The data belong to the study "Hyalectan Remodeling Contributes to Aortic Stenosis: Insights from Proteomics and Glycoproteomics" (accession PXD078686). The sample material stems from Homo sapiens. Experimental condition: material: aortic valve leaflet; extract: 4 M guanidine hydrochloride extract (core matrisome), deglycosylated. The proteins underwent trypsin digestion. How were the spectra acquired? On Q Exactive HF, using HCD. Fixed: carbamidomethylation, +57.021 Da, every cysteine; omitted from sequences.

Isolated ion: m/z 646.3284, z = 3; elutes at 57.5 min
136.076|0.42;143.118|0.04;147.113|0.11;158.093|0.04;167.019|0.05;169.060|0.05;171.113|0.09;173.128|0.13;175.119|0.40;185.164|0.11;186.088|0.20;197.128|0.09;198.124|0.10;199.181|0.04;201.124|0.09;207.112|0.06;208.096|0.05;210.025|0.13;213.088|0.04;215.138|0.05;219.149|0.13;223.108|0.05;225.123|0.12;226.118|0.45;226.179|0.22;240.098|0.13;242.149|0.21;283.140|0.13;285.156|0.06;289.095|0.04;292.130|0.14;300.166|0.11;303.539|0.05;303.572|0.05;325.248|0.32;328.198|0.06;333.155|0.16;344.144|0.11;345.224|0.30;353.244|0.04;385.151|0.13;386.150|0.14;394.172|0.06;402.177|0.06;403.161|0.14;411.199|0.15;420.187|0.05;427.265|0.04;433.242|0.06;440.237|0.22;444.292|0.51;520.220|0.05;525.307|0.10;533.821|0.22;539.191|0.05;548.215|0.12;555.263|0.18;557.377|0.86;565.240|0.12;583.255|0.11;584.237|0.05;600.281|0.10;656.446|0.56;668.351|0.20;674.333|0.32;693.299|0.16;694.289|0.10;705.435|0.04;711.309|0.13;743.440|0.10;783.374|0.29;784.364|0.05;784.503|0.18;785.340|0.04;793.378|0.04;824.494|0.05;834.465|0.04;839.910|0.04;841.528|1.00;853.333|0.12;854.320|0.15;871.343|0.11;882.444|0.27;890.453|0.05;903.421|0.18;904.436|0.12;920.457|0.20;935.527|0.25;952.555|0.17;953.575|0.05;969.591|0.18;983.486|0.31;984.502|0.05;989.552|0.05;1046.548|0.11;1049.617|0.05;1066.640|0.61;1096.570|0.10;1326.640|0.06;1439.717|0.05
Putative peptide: QGFSYQCPQGQVIVAVR
Assignment confidence: 0.99
PTMs: only the fixed ones
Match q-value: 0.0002
Protein match: Dermatopontin (DPT, Q07507)
Residues: 44-60
Species: Homo sapiens
Measured neutral mass: 1935.963 Da
Order not shown by the fragments: Q1-G2, A15-V16
Ion assignments: 841.528: y8; 557.377: y5; 1066.640: y10; 656.446: y6; 444.292: y4; 226.118: internal PQ; 136.076: immonium Y; 175.119: y1; 345.224: y3; 533.821: y10^2; 186.088: b2; 784.503: y7; 969.591: y9; 952.555: y9-17; 333.155: b3; 693.299: b6-18; 411.199: internal PQGQ; 854.320: b7-17; 292.130: internal YQ; 403.161: b4-17; 386.150: internal QCP; 711.309: b6; 283.140: internal PQG; 565.240: b5-18; 853.333: b7-18; 583.255: b5; 871.343: b7; 694.289: b6-17; 198.124: internal PQ-28; 525.307: y10-17^2; 171.113: internal VA; 285.156: internal GQV; 328.198: y3-17; 402.177: b4-18; 824.494: y8-17; 169.060: b2-17; 1049.617: y10-17; 420.187: b4; 539.191: internal SYQC; 427.265: y4-17; 289.095: internal QC; 143.118: internal VA-28; 158.093: a2